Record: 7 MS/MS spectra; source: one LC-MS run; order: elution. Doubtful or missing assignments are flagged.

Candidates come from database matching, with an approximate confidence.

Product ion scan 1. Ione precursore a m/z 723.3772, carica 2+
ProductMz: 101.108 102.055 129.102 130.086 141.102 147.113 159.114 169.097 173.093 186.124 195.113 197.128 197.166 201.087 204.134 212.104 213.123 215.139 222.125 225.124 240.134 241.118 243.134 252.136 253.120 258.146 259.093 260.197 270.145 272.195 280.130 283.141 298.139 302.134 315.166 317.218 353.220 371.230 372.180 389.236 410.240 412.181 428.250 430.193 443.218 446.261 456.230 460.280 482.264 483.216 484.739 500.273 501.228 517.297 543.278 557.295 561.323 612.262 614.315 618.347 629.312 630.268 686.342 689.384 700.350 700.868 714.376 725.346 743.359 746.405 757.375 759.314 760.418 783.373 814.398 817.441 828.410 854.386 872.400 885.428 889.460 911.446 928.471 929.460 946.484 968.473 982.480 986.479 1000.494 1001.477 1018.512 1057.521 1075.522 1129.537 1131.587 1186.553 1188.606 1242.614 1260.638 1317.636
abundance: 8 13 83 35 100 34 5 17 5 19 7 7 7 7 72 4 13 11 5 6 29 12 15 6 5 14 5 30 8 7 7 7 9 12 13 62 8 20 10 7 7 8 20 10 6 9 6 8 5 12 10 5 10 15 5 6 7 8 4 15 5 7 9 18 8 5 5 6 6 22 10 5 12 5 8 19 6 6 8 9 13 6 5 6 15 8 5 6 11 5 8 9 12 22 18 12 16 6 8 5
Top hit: KELEEAGATAE[Carbamidomethyl]IK
Probability: 40%
Alternative assignments: KELEEAGATAEIK[Carbamidomethyl] (30%)
Annotation for the leading candidate: 147.11 -> y1 +K, 260.20 -> y2 +I, 446.26 -> y3 +E[Carbamidomethyl], 517.30 -> y4 +A, 618.35 -> y5 +T, 689.38 -> y6 +A, 746.41 -> y7 +G, 817.44 -> y8 +A, 946.48 -> y9 +E, 1075.52 -> y10 +E, 1188.61 -> y11 +L, 1317.64 -> y12 +E, 258.15 -> b2 +KE, 371.23 -> b3 +L, 500.27 -> b4 +E, 629.31 -> b5 +E, 700.35 -> b6 +A, 757.38 -> b7 +G, 828.41 -> b8 +A, 929.46 -> b9 +T, 1000.49 -> b10 +A, 1186.55 -> b11 +E[Carbamidomethyl], 129.10 -> y1-H2O, 130.09 -> y1-NH3, 428.25 -> y3-H2O, 928.47 -> y9-H2O, 1057.52 -> y10-H2O, 240.13 -> b2-H2O, 241.12 -> b2-NH3, 353.22 -> b3-H2O, 482.26 -> b4-H2O, 911.45 -> b9-H2O, 456.23 -> b9-H2O++, 982.48 -> b10-H2O, 101.11 -> a1, 714.38 -> precursor-H2O++, 372.18 -> int. ELE, 430.19 -> int. ATAE[Carbamidomethyl], 102.06 -> imm E

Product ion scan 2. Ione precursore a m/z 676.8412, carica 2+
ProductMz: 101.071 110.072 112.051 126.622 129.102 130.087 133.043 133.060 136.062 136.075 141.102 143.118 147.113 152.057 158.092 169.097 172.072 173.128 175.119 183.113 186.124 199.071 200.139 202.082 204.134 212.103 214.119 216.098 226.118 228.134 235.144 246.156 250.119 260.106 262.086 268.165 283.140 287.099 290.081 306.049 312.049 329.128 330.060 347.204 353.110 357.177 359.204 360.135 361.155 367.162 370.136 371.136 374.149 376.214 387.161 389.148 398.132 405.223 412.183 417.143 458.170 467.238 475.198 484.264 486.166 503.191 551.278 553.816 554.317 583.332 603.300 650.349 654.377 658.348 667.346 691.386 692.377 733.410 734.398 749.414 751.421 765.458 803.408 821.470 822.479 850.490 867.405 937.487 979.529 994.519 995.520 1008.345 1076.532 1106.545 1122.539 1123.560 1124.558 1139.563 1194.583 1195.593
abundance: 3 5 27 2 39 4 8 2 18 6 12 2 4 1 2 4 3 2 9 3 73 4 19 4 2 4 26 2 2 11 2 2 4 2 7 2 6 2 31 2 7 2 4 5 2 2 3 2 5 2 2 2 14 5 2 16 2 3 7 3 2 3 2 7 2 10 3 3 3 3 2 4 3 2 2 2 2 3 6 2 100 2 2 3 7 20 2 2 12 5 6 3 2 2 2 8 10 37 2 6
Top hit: [Carbamyl]-AVC[Carbamidomethyl]EVPAVHTAR
Probability: 75%
Annotation: 175.12 -> y1 +R, 246.16 -> y2 +A, 347.20 -> y3 +T, 484.26 -> y4 +H, 583.33 -> y5 +V, 751.42 -> y7 +PA, 376.21 -> y7++, 850.49 -> y8 +V, 979.53 -> y9 +E, 1139.56 -> y10 +C[Carbamidomethyl], 214.12 -> b2 +[Carbamyl]-AV, 374.15 -> b3 +C[Carbamidomethyl], 503.19 -> b4 +E, 158.09 -> y1-NH3, 467.24 -> y4-NH3, 733.41 -> y7-H2O, 734.40 -> y7-NH3, 1122.54 -> y10-NH3, 186.12 -> a2, 475.20 -> a4, 141.10 -> int. PA-CO, 169.10 -> int. PA, 260.11 -> int. VC[Carbamidomethyl], 262.09 -> int. C[Carbamidomethyl]E-CO, 268.17 -> int. VPA, 290.08 -> int. C[Carbamidomethyl]E, 371.14 -> int. VC[Carbamidomethyl]E-H2O, 389.15 -> int. VC[Carbamidomethyl]E, 405.22 -> int. PAVH, 110.07 -> imm H, 133.04 -> imm C(cam)

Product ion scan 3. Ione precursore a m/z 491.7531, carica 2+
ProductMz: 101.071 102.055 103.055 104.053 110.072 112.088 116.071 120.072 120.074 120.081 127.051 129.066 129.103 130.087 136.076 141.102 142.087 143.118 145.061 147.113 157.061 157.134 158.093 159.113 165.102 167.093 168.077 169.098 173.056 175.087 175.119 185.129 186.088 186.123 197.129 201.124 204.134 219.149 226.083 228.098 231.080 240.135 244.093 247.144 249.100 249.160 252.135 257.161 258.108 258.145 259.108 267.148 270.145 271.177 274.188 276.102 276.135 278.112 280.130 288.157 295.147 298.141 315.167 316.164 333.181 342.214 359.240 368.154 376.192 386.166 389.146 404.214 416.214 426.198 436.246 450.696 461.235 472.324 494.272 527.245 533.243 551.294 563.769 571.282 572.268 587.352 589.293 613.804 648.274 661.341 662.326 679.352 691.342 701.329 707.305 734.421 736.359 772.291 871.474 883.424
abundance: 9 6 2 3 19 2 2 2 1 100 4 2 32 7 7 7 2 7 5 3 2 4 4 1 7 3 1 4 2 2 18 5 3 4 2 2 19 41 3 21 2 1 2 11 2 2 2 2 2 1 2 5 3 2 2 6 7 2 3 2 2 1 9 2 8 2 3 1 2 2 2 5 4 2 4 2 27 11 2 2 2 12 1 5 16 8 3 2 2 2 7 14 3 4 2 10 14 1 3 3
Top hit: VFFQGAE[Carbamidomethyl]K
Probability: 75%
Annotation: 147.11 -> y1 +K, 333.18 -> y2 +E[Carbamidomethyl], 404.21 -> y3 +A, 461.24 -> y4 +G, 589.29 -> y5 +Q, 295.15 -> y5++, 736.36 -> y6 +F, 883.42 -> y7 +F, 247.14 -> b2 +VF, 129.10 -> y1-H2O, 130.09 -> y1-NH3, 315.17 -> y2-H2O, 571.28 -> y5-H2O, 572.27 -> y5-NH3, 219.15 -> a2, 129.07 -> int. GA, 158.09 -> int. QG-CO, 186.09 -> int. QG, 258.11 -> int. AE[Carbamidomethyl], 276.14 -> int. FQ, 101.07 -> imm Q, 120.08 -> imm F

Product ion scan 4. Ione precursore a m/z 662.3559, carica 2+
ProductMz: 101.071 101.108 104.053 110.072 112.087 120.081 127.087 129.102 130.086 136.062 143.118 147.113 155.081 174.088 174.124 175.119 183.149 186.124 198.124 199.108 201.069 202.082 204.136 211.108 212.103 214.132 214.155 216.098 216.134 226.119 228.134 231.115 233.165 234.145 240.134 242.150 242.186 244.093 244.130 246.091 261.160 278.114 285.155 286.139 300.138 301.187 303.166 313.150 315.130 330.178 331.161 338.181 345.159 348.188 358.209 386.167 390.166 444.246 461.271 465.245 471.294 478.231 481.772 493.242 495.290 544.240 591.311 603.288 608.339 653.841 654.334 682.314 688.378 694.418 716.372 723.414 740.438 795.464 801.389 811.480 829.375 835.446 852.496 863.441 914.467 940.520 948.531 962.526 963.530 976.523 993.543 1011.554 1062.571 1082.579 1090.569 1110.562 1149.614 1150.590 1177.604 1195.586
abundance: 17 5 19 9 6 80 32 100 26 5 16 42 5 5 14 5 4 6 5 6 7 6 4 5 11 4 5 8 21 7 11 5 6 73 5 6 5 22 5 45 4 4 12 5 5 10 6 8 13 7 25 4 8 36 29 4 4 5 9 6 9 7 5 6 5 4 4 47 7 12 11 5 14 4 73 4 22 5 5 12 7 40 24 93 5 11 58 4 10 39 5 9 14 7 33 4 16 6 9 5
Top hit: [Carbamidomethyl]-RPYEIFINSK
Probability: 75%
Alternative assignments: RPYE[Carbamidomethyl]IFINSK (5%)
Annotation for the leading candidate: 147.11 -> y1 +K, 234.15 -> y2 +S, 348.19 -> y3 +N, 461.27 -> y4 +I, 608.34 -> y5 +F, 214.13 -> b1 +[Carbamidomethyl]-R, 603.29 -> b4 +PYE, 716.37 -> b5 +I, 863.44 -> b6 +F, 976.52 -> b7 +I, 1090.57 -> b8 +N, 1177.60 -> b9 +S, 129.10 -> y1-H2O, 130.09 -> y1-NH3, 216.13 -> y2-H2O, 330.18 -> y3-H2O, 331.16 -> y3-NH3, 444.25 -> y4-NH3, 591.31 -> y5-NH3, 688.38 -> a5, 835.45 -> a6, 948.53 -> a7, 1062.57 -> a8, 653.84 -> precursor-NH3++, 174.09 -> int. NS-CO, 202.08 -> int. NS, 228.13 -> int. IN, 233.17 -> int. IF-CO, 261.16 -> int. IF, 390.17 -> int. PYE, 101.11 -> imm K, 112.09 -> imm R-NH3, 120.08 -> imm F

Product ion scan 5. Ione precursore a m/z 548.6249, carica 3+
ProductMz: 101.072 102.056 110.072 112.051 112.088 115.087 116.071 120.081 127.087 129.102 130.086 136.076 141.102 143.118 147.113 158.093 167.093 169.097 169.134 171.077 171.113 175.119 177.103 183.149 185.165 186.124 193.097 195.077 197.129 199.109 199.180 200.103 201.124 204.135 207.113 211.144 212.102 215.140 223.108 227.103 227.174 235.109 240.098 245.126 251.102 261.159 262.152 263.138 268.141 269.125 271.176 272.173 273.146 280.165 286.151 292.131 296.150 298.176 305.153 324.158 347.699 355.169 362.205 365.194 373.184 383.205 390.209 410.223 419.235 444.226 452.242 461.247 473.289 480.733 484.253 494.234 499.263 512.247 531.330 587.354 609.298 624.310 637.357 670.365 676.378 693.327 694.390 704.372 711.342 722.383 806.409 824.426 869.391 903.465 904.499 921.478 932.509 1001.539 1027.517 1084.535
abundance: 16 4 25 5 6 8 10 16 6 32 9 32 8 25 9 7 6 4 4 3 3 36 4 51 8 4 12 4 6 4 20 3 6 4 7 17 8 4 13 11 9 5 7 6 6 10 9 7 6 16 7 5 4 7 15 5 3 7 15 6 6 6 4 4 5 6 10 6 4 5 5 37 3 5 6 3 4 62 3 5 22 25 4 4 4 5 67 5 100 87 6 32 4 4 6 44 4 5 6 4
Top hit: ERPEPLPLSYAQSR isolated at M+1
Probability: 99%
Formula: C72H115N21O23
Annotation: 175.12 -> y1 +R, 262.15 -> y2 +S, 390.21 -> y3 +Q, 461.25 -> y4 +A, 624.31 -> y5 +Y, 711.34 -> y6 +S, 824.43 -> y7 +L, 921.48 -> y8 +P, 286.15 -> b2 +ER, 383.21 -> b3 +P, 512.25 -> b4 +E, 609.30 -> b5 +P, 305.15 -> b5++, 722.38 -> b6 +L, 410.22 -> b7++ +P, 158.09 -> y1-NH3, 245.13 -> y2-NH3, 373.18 -> y3-NH3, 693.33 -> y6-H2O, 806.41 -> y7-H2O, 903.47 -> y8-H2O, 452.24 -> y8-H2O++, 268.14 -> b2-H2O, 269.13 -> b2-NH3, 365.19 -> b3-H2O, 494.23 -> b4-H2O, 296.15 -> b5-H2O++, 704.37 -> b6-H2O, 1001.54 -> b9-H2O, 102.06 -> a1, 484.25 -> a4, 694.39 -> a6, 183.15 -> int. PL-CO, 199.11 -> int. PE-CO, 200.10 -> int. AQ, 201.12 -> int. LS, 207.11 -> int. YA-CO, 211.14 -> int. PL, 223.11 -> int. SY-CO, 227.10 -> int. PE, 235.11 -> int. YA, 251.10 -> int. SY, 280.17 -> int. PLS-H2O, 298.18 -> int. PLS, 324.16 -> int. PEP, 101.07 -> imm Q, 112.09 -> imm R-NH3, 136.08 -> imm Y

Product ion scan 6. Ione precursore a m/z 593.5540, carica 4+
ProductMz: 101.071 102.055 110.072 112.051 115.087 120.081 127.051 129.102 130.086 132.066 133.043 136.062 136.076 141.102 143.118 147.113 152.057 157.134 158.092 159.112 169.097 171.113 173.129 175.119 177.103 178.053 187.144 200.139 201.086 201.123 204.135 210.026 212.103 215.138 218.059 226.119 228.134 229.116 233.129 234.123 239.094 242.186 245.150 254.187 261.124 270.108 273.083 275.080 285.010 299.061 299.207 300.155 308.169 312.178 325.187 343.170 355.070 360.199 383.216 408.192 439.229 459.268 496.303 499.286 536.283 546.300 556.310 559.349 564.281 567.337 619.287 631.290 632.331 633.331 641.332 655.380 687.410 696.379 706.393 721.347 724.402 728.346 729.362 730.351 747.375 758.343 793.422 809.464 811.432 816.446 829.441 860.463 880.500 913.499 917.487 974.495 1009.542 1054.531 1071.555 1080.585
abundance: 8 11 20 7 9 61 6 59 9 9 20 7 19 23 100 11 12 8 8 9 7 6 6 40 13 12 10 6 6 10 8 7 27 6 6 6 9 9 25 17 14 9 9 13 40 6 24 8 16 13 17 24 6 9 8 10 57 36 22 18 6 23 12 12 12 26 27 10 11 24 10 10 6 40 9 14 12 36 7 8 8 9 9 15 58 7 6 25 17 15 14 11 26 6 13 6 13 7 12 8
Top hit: KGDVVGVSSVC[Carbamidomethyl]GGSAEAIEAIAHR isolated at M+2
Probability: 99%
Formula: C98H165N31O35S
Annotation: 175.12 -> y1 +R, 312.18 -> y2 +H, 383.22 -> y3 +A, 496.30 -> y4 +I, 567.34 -> y5 +A, 696.38 -> y6 +E, 809.46 -> y7 +I, 880.50 -> y8 +A, 1009.54 -> y9 +E, 1080.59 -> y10 +A, 641.33 -> y13++ +GGS, 721.35 -> y14++ +C[Carbamidomethyl], 499.29 -> b5, 556.31 -> b6 +G, 655.38 -> b7 +V, 829.44 -> b9 +SS, 158.09 -> y1-NH3, 632.33 -> y13-H2O++, 169.10 -> b2-NH3, 724.40 -> b8-H2O, 811.43 -> b9-H2O, 564.28 -> b12-H2O++, 275.08 -> int. C[Carbamidomethyl]GG, 102.06 -> imm E, 110.07 -> imm H, 133.04 -> imm C(cam)

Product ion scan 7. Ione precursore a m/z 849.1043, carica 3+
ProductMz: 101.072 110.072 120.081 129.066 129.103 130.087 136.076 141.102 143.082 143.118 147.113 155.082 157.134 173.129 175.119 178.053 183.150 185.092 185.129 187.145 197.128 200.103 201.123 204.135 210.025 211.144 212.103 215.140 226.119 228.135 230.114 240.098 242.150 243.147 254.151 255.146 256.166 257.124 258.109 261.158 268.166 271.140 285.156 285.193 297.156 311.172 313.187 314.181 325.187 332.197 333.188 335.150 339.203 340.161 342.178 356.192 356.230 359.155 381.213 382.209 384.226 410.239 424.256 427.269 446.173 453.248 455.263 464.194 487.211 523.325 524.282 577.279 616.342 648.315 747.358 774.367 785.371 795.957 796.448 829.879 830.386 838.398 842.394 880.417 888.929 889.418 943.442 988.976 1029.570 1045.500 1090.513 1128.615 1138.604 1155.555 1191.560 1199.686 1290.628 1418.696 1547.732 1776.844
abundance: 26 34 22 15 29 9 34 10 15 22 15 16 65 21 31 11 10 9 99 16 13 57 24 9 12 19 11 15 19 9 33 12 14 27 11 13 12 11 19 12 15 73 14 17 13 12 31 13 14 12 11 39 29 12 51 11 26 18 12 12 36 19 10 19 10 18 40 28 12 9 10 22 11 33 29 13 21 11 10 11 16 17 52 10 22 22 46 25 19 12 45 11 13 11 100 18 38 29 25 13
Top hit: IAAGAALSITQEQVTFTGHAIEC[Carbamidomethyl]R isolated at M+1
Probability: 99%
Formula: C109H178N32O36S
Annotation: 175.12 -> y1 +R, 335.15 -> y2 +C[Carbamidomethyl], 464.19 -> y3 +E, 577.28 -> y4 +I, 648.32 -> y5 +A, 785.37 -> y6 +H, 842.39 -> y7 +G, 943.44 -> y8 +T, 1090.51 -> y9 +F, 1191.56 -> y10 +T, 1290.63 -> y11 +V, 1418.70 -> y12 +Q, 1547.73 -> y13 +E, 774.37 -> y13++, 838.40 -> y14++ +Q, 1776.84 -> y15 +T, 888.93 -> y15++, 988.98 -> y17++ +SI, 185.13 -> b2 +IA, 256.17 -> b3 +A, 313.19 -> b4 +G, 384.23 -> b5 +A, 455.26 -> b6 +A, 829.88 -> y14-NH3++, 880.42 -> y15-NH3++, 157.13 -> a2, 285.19 -> a4, 356.23 -> a5, 427.27 -> a6, 129.07 -> int. AG, 143.08 -> int. AA, 173.13 -> int. LS-CO, 187.15 -> int. IT-CO, 197.13 -> int. IT-H2O, 200.10 -> int. AAG, 201.12 -> int. LS, 212.10 -> int. TQ-H2O, 215.14 -> int. IT, 228.14 -> int. QV, 230.11 -> int. TQ, 240.10 -> int. QE-H2O, 258.11 -> int. QE, 271.14 -> int. AAGA, 359.16 -> int. TQE, 101.07 -> imm Q, 110.07 -> imm H, 120.08 -> imm F, 830.39 -> y14-NH3++ M+1

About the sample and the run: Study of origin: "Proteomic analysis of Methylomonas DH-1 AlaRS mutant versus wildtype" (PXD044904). The sample was prepared from Methylomonas sp. Sample conditions: strain: DH-1; material: cells; medium: nitrate mineral salts medium with 20% methane. The peptides result from digestion with trypsin. Note that the data were acquired on Q Exactive Plus with HCD fragmentation.